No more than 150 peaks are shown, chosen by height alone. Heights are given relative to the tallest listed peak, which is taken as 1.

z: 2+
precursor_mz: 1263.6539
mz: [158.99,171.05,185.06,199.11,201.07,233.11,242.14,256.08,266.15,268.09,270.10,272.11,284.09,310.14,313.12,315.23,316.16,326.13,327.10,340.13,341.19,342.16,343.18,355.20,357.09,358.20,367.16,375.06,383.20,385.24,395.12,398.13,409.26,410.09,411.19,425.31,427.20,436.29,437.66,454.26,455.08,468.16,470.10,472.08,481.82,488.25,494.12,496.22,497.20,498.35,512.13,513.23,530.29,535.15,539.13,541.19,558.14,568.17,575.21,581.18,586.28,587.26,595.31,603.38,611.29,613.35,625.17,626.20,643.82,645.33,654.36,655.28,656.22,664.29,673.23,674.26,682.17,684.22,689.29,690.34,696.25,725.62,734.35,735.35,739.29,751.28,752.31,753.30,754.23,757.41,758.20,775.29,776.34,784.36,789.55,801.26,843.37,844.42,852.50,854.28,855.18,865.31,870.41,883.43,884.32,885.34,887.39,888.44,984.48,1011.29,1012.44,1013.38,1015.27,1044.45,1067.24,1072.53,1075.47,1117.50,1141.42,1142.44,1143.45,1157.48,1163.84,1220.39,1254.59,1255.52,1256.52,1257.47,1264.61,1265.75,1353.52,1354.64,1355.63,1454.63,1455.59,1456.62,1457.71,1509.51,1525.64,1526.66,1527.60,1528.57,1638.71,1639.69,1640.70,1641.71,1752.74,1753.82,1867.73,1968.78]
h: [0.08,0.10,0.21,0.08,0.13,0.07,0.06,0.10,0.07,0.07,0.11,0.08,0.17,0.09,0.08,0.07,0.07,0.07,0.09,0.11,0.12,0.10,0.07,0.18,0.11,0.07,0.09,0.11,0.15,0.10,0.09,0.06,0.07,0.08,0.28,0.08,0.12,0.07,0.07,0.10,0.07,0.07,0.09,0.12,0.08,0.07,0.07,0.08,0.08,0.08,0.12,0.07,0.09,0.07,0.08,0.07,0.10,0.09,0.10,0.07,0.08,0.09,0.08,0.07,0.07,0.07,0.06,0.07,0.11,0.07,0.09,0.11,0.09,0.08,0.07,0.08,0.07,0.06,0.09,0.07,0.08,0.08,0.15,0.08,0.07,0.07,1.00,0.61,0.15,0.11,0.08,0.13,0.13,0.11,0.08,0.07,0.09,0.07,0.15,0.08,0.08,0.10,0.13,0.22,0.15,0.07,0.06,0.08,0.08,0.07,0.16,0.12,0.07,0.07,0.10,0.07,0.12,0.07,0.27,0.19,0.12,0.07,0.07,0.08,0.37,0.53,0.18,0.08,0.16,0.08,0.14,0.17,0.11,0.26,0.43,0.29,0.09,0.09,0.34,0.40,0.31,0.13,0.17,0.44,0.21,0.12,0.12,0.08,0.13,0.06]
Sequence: LSTVASTDILATVLEEMPPFPER[Label:13C(6)15N(4)]
Confidence: 0.99
Elemental formula: C106[13C]6H182N22[15N]4O37S | Calculated monoisotopic mass: 2525.2963 Da | Error: -1.2 ppm | Intensity explained: 36% | Species: Homo sapiens | Stretches of unproven order: L1-S2, T3-A5, S6-D8, V13-L14, P21-E22
Peak assignments: 185.06 -> y1, 201.07 -> b2, 284.09 -> b3-H2O, 383.20 -> b4-H2O, 411.19 -> y3, 454.26 -> b5-H2O, 472.08 -> b5, 558.14 -> y4, 655.28 -> y5, 734.35 -> y6-H2O, 752.31 -> y6, 753.30 -> y6 13C, 775.29 -> b8, 865.31 -> y7-H2O, 870.41 -> b9-H2O, 883.43 -> y7, 884.32 -> y7 13C, 888.44 -> b9, 984.48 -> y17++ or b10-NH3, 1012.44 -> y8, 1013.38 -> y8 13C, 1072.53 -> b11, 1141.42 -> y9, 1142.44 -> y9 13C, 1255.52 -> parent-NH3++, 1353.52 -> y11, 1454.63 -> y12, 1525.64 -> y13, 1526.66 -> y13 13C, 1638.71 -> y14

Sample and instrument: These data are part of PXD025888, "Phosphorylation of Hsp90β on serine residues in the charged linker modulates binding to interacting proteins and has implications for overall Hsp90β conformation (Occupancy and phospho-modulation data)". The biological source of the sample is Homo sapiens. The peptides were measured on Orbitrap Fusion. Fragment tolerance: 0.5 m/z.